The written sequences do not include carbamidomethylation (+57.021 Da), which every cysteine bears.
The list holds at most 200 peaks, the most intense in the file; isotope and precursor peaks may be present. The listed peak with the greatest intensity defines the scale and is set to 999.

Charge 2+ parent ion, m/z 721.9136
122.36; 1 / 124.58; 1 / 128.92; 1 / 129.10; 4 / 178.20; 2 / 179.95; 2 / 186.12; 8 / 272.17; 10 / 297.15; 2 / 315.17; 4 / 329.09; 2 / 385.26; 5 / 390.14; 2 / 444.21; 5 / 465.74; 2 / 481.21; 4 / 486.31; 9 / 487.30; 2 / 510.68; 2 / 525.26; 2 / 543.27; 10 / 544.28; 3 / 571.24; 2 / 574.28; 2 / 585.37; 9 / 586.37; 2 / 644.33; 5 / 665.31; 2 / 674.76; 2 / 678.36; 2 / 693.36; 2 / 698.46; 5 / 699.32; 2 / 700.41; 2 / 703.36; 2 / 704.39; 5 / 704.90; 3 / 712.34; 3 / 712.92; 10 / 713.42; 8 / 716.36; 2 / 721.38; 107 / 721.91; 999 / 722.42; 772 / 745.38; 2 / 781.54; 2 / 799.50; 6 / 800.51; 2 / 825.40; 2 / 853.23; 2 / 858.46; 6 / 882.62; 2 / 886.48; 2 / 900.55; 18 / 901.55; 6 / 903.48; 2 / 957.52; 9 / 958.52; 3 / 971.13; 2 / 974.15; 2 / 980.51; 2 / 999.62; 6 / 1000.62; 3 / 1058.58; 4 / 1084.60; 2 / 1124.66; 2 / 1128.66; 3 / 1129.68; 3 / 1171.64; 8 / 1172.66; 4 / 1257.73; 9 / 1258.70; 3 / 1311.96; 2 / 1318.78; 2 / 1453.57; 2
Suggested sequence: GKEEVTTLVTLPR [99%]
Modifications: none
Error: -1.0 ppm
Residues whose order the peaks leave open: G1-K2, P12-R13
Peak annotations:
721.91 parent(2+)
722.42 parent(2+) 13C
900.55 y8
712.92 parent-H2O(2+)
543.27 b5
272.17 y2
585.37 y5
957.52 b9
486.31 y4
1171.64 b11
186.12 b2
713.42 parent-H2O(2+) 13C
799.50 y7
858.46 b8
901.55 y8 13C
999.62 y9
444.21 b4
385.26 y3
644.33 b6
698.46 y6
315.17 b3
1172.66 b11 13C
1058.58 b10
958.52 b9 13C
1128.66 y10
1000.62 y9 13C
544.28 b5 13C
745.38 b7
800.51 y7 13C
586.37 y5 13C
297.15 b3-H2O

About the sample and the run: Recorded for this sample: run type: standard. Ion dissociation was performed by HCD. Source: synthetic peptides.